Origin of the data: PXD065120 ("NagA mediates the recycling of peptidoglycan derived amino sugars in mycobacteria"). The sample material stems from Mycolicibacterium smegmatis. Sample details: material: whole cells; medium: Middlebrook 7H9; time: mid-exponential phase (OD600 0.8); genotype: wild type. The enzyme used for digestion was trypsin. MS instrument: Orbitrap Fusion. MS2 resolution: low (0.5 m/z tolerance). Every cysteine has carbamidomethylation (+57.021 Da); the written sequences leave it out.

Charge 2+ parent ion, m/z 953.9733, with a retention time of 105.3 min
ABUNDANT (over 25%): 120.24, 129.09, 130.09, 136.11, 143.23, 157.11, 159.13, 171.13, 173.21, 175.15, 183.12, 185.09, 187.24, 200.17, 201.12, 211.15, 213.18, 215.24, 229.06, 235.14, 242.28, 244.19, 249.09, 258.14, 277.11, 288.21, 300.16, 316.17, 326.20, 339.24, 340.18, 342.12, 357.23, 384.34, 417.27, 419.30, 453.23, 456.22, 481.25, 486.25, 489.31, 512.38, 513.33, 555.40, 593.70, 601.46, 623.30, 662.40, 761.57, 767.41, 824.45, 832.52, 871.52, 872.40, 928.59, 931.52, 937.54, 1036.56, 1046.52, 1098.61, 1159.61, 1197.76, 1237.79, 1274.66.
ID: AEDFGLDIDVAVSAVTER (near certain)
Mods: none
Elemental formula: C82H131N21O31
Calculated monoisotopic mass: 1905.9320 Da
Precursor mass error: +0.0 ppm
Cleavages seen: 10 of 17
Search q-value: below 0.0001
Neutral mass: 1905.932 Da
Fragment ions: 175.15 = y1; 832.52 = y8; 201.12 = b2; 1046.52 = y10; 662.40 = y6; 173.21 = a2; 1159.61 = y11; 120.24 = imm(F); 183.12 = b2-H2O; 157.11 = y1-H2O; 1274.66 = y12; 316.17 = b3; 931.52 = y9; 288.21 = a3; 761.57 = y7